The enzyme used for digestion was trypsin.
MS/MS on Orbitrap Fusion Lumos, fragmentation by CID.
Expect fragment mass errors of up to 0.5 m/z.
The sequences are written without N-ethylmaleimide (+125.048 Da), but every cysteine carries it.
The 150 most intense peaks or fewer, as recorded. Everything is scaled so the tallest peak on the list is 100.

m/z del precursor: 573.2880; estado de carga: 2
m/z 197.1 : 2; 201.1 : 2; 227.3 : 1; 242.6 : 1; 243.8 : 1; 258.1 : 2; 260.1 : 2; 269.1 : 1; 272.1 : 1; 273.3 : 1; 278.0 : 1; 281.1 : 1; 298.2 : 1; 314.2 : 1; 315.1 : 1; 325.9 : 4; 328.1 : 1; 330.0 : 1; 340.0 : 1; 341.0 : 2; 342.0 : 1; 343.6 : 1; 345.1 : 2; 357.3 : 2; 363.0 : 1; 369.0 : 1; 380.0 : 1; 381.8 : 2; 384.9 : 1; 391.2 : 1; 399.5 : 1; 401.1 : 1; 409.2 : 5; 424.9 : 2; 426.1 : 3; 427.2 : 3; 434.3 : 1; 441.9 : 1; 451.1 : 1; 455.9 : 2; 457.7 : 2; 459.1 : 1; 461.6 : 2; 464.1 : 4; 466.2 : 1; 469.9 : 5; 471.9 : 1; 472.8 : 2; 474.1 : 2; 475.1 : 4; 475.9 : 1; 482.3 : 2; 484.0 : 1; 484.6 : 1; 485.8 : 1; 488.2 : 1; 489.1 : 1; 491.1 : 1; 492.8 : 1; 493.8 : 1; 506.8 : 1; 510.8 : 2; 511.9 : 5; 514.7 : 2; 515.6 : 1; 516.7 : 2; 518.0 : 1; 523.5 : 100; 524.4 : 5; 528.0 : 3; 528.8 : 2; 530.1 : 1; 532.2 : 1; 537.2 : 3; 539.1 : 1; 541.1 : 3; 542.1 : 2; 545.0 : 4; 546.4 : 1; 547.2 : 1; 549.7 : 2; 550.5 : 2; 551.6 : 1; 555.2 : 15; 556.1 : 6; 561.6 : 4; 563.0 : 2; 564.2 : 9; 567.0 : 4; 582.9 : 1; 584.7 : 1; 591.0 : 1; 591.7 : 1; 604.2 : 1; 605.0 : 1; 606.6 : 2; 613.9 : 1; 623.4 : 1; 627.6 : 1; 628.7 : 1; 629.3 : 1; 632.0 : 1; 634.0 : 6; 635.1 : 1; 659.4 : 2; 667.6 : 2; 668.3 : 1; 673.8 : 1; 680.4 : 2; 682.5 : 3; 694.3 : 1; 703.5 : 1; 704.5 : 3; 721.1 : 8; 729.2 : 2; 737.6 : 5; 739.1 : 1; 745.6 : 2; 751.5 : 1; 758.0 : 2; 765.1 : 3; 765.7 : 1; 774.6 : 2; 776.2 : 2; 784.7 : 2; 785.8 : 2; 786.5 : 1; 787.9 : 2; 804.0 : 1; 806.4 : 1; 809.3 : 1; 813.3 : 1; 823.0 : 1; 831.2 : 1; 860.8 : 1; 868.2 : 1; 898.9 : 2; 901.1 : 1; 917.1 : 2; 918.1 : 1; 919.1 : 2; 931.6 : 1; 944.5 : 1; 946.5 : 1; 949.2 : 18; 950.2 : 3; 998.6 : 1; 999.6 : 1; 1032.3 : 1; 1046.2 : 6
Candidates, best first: {"VPCSAVSVMK": "very strong, 99%"}
PTMs: only the fixed ones
Calculated monoisotopic mass: 1144.5621 Da
Error: -0.5 ppm
Bond coverage: 5 of 9
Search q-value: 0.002
Protein: Mucin-2 (Muc2, Q80Z19)
Residues: 4469-4478
Observed mass: 1144.561 Da
Assigned peaks:
523.5 → y9(2+)
949.2 → y8
555.2 → a5
564.2 → prec-H2O(2+)
721.1 → y7
1046.2 → y9
511.9 → b4
475.1 → y8(2+)
545.0 → y5-H2O
464.1 → y4
950.2 → y8 iso1
424.9 → b3